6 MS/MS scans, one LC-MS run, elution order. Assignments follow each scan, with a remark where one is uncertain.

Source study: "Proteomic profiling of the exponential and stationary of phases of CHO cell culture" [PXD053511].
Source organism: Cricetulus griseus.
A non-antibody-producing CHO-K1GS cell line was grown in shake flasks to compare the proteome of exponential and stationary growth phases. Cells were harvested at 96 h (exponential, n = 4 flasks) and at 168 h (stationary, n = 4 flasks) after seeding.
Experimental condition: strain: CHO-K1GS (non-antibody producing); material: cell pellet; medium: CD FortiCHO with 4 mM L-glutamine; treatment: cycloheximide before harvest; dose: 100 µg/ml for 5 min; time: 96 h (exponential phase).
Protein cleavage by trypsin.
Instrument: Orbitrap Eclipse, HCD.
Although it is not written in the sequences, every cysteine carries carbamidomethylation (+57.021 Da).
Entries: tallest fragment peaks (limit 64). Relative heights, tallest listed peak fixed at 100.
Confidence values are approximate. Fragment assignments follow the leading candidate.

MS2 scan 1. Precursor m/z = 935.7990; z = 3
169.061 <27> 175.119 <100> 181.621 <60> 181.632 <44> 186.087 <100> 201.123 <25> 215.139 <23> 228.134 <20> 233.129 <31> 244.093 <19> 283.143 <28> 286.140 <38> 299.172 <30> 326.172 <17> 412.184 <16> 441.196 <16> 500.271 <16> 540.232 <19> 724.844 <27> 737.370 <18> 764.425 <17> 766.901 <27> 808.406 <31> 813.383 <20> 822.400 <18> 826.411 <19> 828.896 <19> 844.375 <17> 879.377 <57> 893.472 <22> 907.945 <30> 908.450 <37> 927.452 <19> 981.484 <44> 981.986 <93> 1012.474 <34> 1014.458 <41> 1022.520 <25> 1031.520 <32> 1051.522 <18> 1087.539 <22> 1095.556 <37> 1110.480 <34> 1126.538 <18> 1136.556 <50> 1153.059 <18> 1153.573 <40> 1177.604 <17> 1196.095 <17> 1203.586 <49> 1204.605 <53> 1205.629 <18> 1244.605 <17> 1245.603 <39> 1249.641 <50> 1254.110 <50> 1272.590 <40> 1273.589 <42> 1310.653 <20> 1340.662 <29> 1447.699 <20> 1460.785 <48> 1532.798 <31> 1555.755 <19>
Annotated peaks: no assignments
Candidate: unassigned

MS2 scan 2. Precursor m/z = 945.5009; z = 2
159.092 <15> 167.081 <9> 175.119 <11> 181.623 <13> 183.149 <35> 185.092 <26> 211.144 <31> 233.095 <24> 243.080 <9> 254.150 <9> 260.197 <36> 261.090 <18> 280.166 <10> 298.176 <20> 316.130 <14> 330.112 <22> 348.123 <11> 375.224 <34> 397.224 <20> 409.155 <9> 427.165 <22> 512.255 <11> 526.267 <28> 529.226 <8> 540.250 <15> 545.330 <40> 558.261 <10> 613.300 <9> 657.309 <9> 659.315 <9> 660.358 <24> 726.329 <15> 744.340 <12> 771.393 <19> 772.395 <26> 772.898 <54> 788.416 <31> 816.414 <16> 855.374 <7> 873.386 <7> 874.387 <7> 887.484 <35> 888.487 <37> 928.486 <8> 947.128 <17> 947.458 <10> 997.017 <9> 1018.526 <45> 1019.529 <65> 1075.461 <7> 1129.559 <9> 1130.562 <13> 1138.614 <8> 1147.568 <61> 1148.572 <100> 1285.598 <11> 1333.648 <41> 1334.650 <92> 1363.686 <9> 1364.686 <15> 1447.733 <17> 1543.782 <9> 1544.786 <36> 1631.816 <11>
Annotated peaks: no assignments
Candidate: none found
Seems to contain ions of: EMSPLWEMVQDGIDLK/2 at m/z 945.96, with 260.20 is y(2), 261.09 is b(2), 348.12 is b(3), 375.22 is y(3), 545.33 is y(5), 558.26 is b(5), 660.36 is y(6), 744.34 is b(6), 788.42 is y(7), 873.39 is b(7), 887.48 is y(8), 1018.53 is y(9), 1147.57 is y(10), 1333.65 is y(11), 1543.78 is y(13)

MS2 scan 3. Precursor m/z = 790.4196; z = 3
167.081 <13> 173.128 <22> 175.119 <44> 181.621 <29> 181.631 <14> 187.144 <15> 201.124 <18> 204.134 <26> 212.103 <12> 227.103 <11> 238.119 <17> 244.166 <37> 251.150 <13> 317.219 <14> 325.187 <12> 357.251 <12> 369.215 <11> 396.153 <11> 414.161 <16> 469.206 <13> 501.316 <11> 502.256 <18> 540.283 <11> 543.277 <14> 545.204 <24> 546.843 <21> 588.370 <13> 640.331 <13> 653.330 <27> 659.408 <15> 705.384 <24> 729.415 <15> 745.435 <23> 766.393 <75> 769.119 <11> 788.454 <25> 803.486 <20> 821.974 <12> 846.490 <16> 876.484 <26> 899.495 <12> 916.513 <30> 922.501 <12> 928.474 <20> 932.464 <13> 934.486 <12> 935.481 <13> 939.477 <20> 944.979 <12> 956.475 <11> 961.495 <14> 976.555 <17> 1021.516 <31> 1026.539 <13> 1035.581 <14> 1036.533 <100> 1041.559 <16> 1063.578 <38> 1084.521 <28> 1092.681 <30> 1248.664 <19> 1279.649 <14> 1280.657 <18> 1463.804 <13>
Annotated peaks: no assignments
Candidate: unidentified

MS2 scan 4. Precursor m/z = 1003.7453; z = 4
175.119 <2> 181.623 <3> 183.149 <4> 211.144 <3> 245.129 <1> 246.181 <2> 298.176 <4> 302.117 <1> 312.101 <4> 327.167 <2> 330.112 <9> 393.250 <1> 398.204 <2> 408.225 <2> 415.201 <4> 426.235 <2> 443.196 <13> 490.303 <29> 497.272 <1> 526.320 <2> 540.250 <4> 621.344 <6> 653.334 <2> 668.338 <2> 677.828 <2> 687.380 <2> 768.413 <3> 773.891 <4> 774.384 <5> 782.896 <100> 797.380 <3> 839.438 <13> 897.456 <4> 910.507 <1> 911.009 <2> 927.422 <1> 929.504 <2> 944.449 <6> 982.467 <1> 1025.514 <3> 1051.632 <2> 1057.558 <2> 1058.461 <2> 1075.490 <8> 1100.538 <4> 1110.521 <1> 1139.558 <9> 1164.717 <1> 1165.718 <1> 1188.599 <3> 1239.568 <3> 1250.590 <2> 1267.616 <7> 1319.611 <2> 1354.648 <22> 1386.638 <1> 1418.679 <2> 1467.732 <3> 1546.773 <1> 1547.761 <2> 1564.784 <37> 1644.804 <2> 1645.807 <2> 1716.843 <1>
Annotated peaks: no assignments
Candidate: no confident match
Seems to contain ions of: NPAFKPILAVIQAGGDNLMQEINQNLAK/3 at m/z 1003.21, with 687.38 is y(6), 929.50 is y(8), 1051.63 is b(10), 1057.56 is y(9), 1164.72 is b(11), 1188.60 is y(10), 1644.80 is y(15)

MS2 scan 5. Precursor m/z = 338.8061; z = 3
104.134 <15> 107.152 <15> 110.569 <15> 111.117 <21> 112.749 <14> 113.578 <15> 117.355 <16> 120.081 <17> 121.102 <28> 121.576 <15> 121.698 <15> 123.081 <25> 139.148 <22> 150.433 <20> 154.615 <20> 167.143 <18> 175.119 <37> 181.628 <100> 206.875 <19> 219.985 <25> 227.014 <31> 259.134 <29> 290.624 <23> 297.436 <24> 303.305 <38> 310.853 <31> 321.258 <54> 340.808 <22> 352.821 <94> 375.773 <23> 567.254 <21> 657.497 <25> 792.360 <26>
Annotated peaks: no assignments
Candidate: unidentified

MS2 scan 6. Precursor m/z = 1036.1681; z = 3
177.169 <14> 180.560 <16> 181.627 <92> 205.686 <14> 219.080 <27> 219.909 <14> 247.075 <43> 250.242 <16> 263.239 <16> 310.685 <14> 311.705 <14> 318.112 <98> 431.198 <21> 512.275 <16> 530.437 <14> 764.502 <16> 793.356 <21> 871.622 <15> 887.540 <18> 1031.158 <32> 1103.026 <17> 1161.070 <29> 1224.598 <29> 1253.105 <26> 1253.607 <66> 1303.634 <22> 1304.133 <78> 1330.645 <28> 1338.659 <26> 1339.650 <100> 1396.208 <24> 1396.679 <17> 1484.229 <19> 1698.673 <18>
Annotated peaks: no assignments
Candidate: no reliable match